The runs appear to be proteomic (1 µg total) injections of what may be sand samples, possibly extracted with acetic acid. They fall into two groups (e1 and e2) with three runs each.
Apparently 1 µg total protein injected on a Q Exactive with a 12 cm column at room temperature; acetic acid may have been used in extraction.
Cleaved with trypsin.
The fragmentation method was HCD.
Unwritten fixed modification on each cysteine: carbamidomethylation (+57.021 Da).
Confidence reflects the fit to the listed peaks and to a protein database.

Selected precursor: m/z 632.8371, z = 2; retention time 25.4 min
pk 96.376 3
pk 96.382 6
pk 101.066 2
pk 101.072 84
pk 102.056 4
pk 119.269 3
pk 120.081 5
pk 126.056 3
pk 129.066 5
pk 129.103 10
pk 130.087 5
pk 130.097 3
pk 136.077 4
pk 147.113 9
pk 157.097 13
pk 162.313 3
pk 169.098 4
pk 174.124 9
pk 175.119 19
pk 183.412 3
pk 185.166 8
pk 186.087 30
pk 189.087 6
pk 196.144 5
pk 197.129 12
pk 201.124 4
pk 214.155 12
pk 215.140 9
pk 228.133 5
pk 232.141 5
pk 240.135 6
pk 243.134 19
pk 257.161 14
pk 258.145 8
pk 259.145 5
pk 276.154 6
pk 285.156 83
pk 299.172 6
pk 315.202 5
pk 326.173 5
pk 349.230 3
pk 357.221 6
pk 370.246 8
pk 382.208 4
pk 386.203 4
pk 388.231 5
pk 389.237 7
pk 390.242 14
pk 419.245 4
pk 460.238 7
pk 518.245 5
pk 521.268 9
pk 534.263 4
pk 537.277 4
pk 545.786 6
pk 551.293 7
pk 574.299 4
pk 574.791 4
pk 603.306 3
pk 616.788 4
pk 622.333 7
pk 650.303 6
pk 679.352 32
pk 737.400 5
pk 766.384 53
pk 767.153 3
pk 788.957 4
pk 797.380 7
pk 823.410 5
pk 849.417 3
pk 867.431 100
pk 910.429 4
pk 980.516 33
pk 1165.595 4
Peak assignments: 175.119 [y1]; 388.231 [y3]; 551.293 [y4]; 622.333 [y5]; 679.352 [y6]; 766.384 [y7]; 867.431 [y8]; 980.516 [y9]; 1165.595 [y11]; 157.097 [b2]; 285.156 [b3]; 534.263 [y4-NH3]; 849.417 [y8-H2O]; 545.786 [y10-H2O++]; 574.299 [y11-H2O++]; 574.791 [y11-NH3++]; 129.103 [a2]; 257.161 [a3]; 129.066 [int GA]; 186.087 [int GQ]; 189.087 [int TS]; 197.129 [int IT-H2O]; 215.140 [int IT]; 299.172 [int GQI]; 101.072 [imm(Q)]; 136.077 [imm(Y)]
Putative IDs:
1. VGQITSGAYNVR | firm
Chemical formula: C54H89N17O18; Calculated monoisotopic mass: 1263.6571 Da; Intensity explained: 67%; Backbone bonds with an ion: 10 of 11; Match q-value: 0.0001